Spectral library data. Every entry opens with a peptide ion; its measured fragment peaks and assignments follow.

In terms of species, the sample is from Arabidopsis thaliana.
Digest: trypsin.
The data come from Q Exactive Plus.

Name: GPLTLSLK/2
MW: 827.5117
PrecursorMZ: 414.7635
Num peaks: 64
60.045 57 imm(S)
69.071 25
70.066 545 imm(P)
70.069 31
72.081 233
72.763 49
72.767 31
72.771 30
84.045 52
84.081 218 imm(K-NH3)
86.097 999 imm(L/I)
87.056 58
88.039 55
89.060 100
91.058 93
97.523 43
101.071 30
102.055 38
110.071 155
120.081 310
127.087 470 a2
129.102 378 y1-H2O
130.087 69 y1-NH3
133.086 96
136.075 157
141.102 36
143.117 39
147.112 127 y1
155.081 419 b2
159.092 25
165.054 28
167.104 26
169.097 26
175.119 98
182.081 57
183.113 43 internal LS-H2O
183.149 91 internal PL-CO
197.126 27
199.181 25
200.140 103
201.123 39 internal LS
201.140 25
204.134 51
211.144 55 internal PL
215.139 52 internal LT
242.148 36
244.164 77
260.197 52 y2
268.166 54 b3
284.159 33 internal TLS-H2O
302.170 31 internal TLS
317.217 28
338.181 101
344.975 160
347.229 93 y3
377.244 34 y7-H2O²⁺
386.252 84 y7²⁺
397.247 44
450.714 28
460.312 74 y4
485.250 43
561.362 215 y5
656.433 32 y6-H2O
674.446 196 y6
Probability correct: 0.99